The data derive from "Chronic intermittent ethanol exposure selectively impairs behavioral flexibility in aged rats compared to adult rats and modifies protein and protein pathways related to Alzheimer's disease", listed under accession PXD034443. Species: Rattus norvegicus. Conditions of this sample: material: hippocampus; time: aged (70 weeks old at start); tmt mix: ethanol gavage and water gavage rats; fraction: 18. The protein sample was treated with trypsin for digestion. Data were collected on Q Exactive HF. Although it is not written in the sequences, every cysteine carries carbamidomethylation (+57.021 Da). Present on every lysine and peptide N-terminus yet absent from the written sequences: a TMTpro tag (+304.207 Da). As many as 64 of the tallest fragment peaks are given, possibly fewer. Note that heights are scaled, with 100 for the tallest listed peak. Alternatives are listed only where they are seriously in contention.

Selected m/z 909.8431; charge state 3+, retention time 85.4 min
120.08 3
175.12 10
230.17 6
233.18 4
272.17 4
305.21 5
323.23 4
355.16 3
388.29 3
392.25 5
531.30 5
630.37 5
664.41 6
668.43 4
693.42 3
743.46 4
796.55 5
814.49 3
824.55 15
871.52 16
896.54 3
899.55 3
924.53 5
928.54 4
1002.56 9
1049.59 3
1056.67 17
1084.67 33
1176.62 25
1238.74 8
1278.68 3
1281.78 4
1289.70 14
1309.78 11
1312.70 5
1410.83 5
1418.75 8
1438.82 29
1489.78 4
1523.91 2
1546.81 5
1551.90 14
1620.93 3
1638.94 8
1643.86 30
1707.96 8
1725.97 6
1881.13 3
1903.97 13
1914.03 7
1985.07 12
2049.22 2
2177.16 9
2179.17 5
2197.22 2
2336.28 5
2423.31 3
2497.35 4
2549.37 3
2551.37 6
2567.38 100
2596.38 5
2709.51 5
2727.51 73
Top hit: SKPYPGAELSSMGAIVWAVR
Match confidence: near certain
Competing matches: none close
Modified residues: only the fixed ones; Calculated monoisotopic mass: 2726.5075 Da; Matched intensity: 68%; Measured neutral mass: 2726.507 Da
Matched peaks: 175.12 (y1), 531.30 (y4), 630.37 (y5), 743.46 (y6), 814.49 (y7), 871.52 (y8), 1002.56 (y9), 1176.62 (y11), 1289.70 (y12), 1418.75 (y13), 1489.78 (y14), 1546.81 (y15), 1643.86 (y16), 1903.97 (y18), 2336.28 (y19), 392.25 (b1), 824.55 (b2), 1084.67 (b4), 1238.74 (b6), 1309.78 (b7), 1438.82 (b8), 1551.90 (b9), 1638.94 (b10), 1725.97 (b11), 1914.03 (b13), 1985.07 (b14), 1049.59 (b15++), 2197.22 (b16), 1620.93 (b10-H2O), 1707.96 (b11-H2O), 796.55 (a2), 1056.67 (a4), 1281.78 (a7), 1410.83 (a8), 1523.91 (a9), 2727.51 (prec), 355.16 (internal PGAE), 693.42 (internal KPY), 305.21 (cleaved tag)